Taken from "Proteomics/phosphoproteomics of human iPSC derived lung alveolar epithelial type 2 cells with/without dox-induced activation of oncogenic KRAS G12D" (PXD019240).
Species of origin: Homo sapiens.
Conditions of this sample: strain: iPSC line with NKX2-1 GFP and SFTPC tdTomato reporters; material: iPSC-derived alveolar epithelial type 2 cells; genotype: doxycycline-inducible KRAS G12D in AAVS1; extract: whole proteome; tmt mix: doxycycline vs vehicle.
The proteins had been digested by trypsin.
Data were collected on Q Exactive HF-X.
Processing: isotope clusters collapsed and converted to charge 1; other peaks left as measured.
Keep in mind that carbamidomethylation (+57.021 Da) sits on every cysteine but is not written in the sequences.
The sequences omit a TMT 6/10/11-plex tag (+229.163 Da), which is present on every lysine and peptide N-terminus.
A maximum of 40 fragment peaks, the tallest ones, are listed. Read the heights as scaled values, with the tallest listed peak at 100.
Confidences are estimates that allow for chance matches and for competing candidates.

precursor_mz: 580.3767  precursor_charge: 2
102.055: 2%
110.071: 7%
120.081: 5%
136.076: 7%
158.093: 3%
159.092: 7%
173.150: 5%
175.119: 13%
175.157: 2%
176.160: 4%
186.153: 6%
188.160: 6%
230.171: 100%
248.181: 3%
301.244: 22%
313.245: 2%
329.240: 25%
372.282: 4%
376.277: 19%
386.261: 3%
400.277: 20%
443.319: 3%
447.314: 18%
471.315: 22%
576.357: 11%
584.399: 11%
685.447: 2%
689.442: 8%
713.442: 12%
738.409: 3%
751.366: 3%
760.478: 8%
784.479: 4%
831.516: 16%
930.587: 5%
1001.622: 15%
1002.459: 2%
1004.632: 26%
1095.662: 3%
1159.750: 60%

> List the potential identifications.
VAALEAK
ID confidence: 99%
Next best: none close

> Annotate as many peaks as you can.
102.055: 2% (imm. E)
110.071: 7% (n/a)
120.081: 5% (n/a)
136.076: 7% (n/a)
158.093: 3% (n/a)
159.092: 7% (n/a)
173.150: 5% (n/a)
175.119: 13% (n/a)
175.157: 2% (n/a)
176.160: 4% (n/a)
186.153: 6% (n/a)
188.160: 6% (n/a)
230.171: 100% (intact tag)
248.181: 3% (n/a)
301.244: 22% (a1+)
313.245: 2% (n/a)
329.240: 25% (b1+)
372.282: 4% (a2+)
376.277: 19% (y1+)
386.261: 3% (n/a)
400.277: 20% (b2+)
443.319: 3% (a3+)
447.314: 18% (y2+)
471.315: 22% (b3+)
576.357: 11% (y3+)
584.399: 11% (b4+)
685.447: 2% (a5+)
689.442: 8% (y4+)
713.442: 12% (b5+)
738.409: 3% (n/a)
751.366: 3% (n/a)
760.478: 8% (y5+)
784.479: 4% (b6+)
831.516: 16% (y6+)
930.587: 5% (n/a)
1001.622: 15% (n/a)
1002.459: 2% (n/a)
1004.632: 26% (n/a)
1095.662: 3% (n/a)
1159.750: 60% (precursor+)

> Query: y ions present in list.
y1, y2, y3, y4, y5 and y6.